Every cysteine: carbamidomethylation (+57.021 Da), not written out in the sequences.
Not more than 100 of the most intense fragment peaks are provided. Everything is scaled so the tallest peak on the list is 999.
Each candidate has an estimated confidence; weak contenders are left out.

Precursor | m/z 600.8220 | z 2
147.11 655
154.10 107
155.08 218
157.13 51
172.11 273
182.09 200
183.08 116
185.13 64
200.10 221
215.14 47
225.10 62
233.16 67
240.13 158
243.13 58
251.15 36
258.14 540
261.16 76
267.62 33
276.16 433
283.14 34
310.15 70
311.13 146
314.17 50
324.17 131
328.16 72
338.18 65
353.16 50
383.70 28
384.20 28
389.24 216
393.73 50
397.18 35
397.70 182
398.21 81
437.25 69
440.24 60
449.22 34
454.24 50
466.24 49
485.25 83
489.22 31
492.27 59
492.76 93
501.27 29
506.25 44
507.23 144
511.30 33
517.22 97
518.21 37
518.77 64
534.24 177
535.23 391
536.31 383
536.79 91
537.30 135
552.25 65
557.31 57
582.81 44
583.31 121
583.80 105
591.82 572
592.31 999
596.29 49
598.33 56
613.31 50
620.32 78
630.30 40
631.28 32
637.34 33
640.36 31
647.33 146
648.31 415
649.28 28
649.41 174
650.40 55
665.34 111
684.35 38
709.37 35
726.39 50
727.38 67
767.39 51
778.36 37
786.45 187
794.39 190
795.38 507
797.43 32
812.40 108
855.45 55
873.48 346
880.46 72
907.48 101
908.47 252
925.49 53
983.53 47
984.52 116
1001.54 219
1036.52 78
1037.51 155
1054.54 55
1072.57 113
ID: QAQSHIFIEK (prob. 99%)
Matched intensity: 79%
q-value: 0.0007
Protein match: Pregnancy zone protein (Pzp, Q61838)
Order not shown by the fragments: none
Peak labels: 147.11 (y1); 172.11 (a2); 182.09 (b2-18); 183.08 (b2-17); 200.10 (b2); 215.14 (internal-IE-28); 225.10 (internal-SH); 233.16 (internal-IF-28); 243.13 (internal-IE); 251.15 (internal-HI); 258.14 (y2-18); 261.16 (internal-IF); 267.62 (b5-18^2); 276.16 (y2); 310.15 (b3-18); 311.13 (b3-17); 324.17 (b6-18^2); 328.16 (b3); 338.18 (internal-SHI); 353.16 (internal-QSH); 389.24 (y3); 393.73 (y6^2); 397.18 (b4-18); 397.70 (b7-18^2); 437.25 (y7^2); 454.24 (b8-18^2); 466.24 (internal-QSHI); 485.25 (internal-SHIF); 492.27 (y8-18^2); 492.76 (y8-17^2); 501.27 (y8^2); 511.30 (internal-HIFI); 518.77 (b9-18^2); 534.24 (b5-18); 535.23 (b5-17); 536.31 (y4); 536.79 (y9^2); 552.25 (b5); 591.82 (precursor-18^2); 592.31 (precursor-17^2); 637.34 (a6); 647.33 (b6-18); 648.31 (b6-17); 665.34 (b6); 786.45 (y6); 794.39 (b7-18); 795.38 (b7-17); 812.40 (b7); 873.48 (y7); 907.48 (b8-18); 908.47 (b8-17); 925.49 (b8); 983.53 (y8-18); 984.52 (y8-17); 1001.54 (y8); 1036.52 (b9-18); 1037.51 (b9-17); 1054.54 (b9); 1072.57 (y9)

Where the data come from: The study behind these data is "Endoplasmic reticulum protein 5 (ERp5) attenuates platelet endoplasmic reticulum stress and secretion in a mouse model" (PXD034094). This sample is of Mus musculus origin. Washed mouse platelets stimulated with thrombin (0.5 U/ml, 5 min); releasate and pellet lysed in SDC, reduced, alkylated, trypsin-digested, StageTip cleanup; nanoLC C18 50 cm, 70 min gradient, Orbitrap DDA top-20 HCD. Sample conditions: genotype: wild type; material: platelet releasate; treatment: thrombin 0.5 U/ml; time: 5 min; sex: male. Proteins were subjected to digestion with trypsin. Peptides were fragmented with HCD and the spectra were recorded on Q Exactive HF.